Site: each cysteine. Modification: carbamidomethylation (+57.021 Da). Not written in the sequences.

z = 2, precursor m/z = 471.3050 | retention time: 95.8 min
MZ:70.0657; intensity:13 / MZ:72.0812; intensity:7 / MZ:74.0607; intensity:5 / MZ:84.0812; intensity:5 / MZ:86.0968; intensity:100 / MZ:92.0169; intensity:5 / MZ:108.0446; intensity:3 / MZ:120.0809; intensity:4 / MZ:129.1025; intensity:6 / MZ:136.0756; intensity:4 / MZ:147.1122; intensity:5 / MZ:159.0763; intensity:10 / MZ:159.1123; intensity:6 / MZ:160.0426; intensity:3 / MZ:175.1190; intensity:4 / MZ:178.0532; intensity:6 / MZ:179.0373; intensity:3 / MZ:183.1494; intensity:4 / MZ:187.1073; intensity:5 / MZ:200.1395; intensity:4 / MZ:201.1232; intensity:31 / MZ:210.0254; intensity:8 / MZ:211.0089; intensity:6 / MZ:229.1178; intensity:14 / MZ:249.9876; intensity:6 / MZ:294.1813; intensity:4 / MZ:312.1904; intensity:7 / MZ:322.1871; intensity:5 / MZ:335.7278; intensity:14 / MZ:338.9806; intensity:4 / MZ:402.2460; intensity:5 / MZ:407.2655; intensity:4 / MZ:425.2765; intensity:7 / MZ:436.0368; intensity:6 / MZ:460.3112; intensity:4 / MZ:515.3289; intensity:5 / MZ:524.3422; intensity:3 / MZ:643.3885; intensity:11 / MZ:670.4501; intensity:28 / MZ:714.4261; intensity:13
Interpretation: TGIPLTIVK
Estimated confidence: secure, 99%
PTMs: none | Elemental formula: C44H80N10O12 | Calculated mass: 940.5957 Da | Mass error: -0.3 ppm | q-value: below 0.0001 | Source protein: Probable arginine--tRNA ligase, cytoplasmic (ArgRS, Q9VXN4) | Location: 375-383 | Observed mass: 940.595 Da | Order taken from the database: T1-G2, P4-L5, T6-V8
Peak identities: y1 at 147.1122, y4 at 460.3112, y6 at 670.4501, y6++ at 335.7278, b2 at 159.0763, y1-H2O at 129.1025, a1 at 74.0607, internal PLT-H2O at 294.1813, internal PLT at 312.1904, internal IPLT at 425.2765, internal PLTIV at 524.3422, immonium P at 70.0657, immonium V at 72.0812, immonium K-NH3 at 84.0812, immonium L/I at 86.0968
Further peaks fit a co-eluting peptide: DLAGALINR (2+, m/z 471.77): y1 at 175.1190, b2 at 229.1178, y3 at 402.2460, y4 at 515.3289, y6 at 643.3885, y7 at 714.4261

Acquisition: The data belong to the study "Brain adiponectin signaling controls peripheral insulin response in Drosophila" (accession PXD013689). Organism: Drosophila melanogaster. Co-immunoprecipitation mass spectrometry was used to find endogenous interactors of the Drosophila adiponectin receptor (AdipoR). Myc-tagged AdipoR was pulled down with anti-Myc beads from larvae that express it ubiquitously. Wild-type larvae and larvae expressing an unrelated Myc-tagged seven-pass membrane protein (Smo-myc) served as negative controls, and co-expression with human adiponectin served as a positive control, each in triplicate. Sample details: material: whole larvae lysate; extract: anti-Myc immunoprecipitation. Digested with trypsin. Instrument: Q Exactive.